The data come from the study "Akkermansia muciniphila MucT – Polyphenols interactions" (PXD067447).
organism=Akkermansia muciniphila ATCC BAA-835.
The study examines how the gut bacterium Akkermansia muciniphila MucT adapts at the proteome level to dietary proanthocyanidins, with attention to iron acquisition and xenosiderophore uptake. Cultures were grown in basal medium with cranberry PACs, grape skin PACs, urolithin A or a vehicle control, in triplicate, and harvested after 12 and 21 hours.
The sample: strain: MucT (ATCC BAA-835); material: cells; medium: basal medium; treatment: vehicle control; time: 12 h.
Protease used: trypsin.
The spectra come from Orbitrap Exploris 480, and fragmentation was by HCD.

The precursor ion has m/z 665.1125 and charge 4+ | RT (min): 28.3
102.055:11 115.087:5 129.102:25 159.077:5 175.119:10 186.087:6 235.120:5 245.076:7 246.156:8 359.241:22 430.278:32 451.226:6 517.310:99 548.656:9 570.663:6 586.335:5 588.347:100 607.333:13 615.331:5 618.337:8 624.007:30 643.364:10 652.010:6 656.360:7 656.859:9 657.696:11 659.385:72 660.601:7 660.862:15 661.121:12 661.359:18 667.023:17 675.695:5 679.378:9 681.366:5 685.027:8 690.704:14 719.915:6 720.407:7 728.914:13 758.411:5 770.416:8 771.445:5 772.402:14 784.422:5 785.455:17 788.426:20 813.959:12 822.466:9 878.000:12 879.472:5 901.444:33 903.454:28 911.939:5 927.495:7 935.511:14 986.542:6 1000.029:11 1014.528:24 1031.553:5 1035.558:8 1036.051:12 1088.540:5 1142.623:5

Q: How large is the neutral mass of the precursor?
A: Evaluating 4 × (m/z − 1.00728) gives 2656.421 Da.

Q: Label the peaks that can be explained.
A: {"y1 +R": 175.12, "y2 +A": 246.16, "y3 +I": 359.24, "y4 +A": 430.28, "y5 +S": 517.31, "y6 +A": 588.35, "y7 +A": 659.39, "y8 +E": 788.43, "y9 +D": 903.45, "y11 +GQ": 1088.54, "y15++": 758.41, "y16++ +K": 822.47, "y17+++ +L": 586.34, "b5": 643.36, "b6 +E": 772.40, "b7 +E": 901.44, "b7++": 451.23, "b8 +L": 1014.53, "b9 +K": 1142.62, "b10++ +S": 615.33, "b11++ +K": 679.38, "b12++ +V": 728.91, "b13++ +I": 785.46, "b14++ +G": 813.96, "b15++ +Q": 878.00, "b16++ +D": 935.51, "b16+++": 624.01, "b17++ +E": 1000.03, "b17+++": 667.02, "b18++ +A": 1035.56, "b18+++": 690.70, "y8-H2O": 770.42, "b12-H2O++": 719.92, "b12-NH3++": 720.41, "prec-NH3++++": 660.86, "int(AS)": 159.08, "int(GQ)": 186.09, "int(DE)": 245.08, "E immonium": 102.06}

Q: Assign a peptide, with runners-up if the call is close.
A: LLRMEEELKSKVIGQDEAASAIAR
Conf.: 0.99

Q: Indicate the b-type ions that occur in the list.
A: b5, b6, b7, b8, b9, b10, b11, b12, b13, b14, b15, b16, b17 and b18.